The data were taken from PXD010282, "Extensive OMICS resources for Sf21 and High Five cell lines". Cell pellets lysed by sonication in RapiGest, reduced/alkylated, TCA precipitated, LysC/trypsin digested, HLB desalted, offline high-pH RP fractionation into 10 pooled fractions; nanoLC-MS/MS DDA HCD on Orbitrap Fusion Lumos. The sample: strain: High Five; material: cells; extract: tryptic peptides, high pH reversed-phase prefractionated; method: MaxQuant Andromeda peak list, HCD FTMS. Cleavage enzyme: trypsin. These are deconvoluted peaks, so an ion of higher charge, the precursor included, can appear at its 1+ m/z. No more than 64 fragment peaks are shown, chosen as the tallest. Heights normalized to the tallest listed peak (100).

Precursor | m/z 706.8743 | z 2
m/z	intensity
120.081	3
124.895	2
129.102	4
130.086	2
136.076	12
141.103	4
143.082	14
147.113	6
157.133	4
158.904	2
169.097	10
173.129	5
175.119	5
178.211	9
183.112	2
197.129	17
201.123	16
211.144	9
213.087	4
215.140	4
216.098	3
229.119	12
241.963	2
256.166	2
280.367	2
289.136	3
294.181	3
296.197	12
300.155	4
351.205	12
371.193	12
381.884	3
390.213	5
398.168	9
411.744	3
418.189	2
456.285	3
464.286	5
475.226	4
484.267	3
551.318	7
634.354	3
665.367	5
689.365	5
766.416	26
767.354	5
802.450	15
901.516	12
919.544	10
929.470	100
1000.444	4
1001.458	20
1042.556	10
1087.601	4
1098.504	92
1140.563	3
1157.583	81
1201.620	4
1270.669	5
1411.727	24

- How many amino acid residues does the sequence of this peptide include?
  A total of 13 residues.

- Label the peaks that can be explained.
  147.11: y1
294.18: y2
351.21: y3
464.29: y4
551.32: y5
665.37: y6
766.42: y7
929.47: y8
1042.56: y9
1157.58: y10
1270.67: y11
143.08: b2
256.17: b3
371.19: b4
129.10: y1-H2O
130.09: y1-NH3
1140.56: y10-NH3
173.13: internal SL-CO
183.11: internal SL-H2O
201.12: internal SL
216.10: internal TN
229.12: internal LN(deam)
300.16: internal ALN(deam)
120.08: immonium F
136.08: immonium Y

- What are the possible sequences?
  AALN(deam)LYTNSLGFK
Conf.: firm
Close rivals: none

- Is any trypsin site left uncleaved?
  None present.